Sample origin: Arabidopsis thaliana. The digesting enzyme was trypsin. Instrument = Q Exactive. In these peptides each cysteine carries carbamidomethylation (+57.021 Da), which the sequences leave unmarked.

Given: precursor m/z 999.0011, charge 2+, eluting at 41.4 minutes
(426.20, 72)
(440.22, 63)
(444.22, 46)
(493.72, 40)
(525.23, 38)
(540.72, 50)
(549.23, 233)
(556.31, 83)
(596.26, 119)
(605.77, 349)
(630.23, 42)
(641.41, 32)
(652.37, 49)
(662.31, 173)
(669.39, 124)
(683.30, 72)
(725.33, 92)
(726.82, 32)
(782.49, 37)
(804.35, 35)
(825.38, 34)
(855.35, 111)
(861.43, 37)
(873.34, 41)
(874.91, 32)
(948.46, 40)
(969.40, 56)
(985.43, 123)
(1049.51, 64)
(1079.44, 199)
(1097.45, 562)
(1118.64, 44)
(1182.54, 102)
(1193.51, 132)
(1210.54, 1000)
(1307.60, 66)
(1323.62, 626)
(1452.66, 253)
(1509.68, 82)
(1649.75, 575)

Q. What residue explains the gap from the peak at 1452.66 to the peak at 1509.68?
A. The difference is 57.02, which corresponds to glycine (G), residue mass 57.02.

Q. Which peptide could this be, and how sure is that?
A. PQPSDASGDNQIIEGGTVVI, 99%

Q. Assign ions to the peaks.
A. 1210.54 -> b12, 1323.62 -> b13, 1649.75 -> b17-H2O, 1097.45 -> b11, 1452.66 -> b14, 1079.44 -> b11-H2O, 1193.51 -> b12-NH3, 596.26 -> b6, 855.35 -> b9, 1182.54 -> a12, 1509.68 -> b15, 683.30 -> b7, 969.40 -> b10, 525.23 -> b5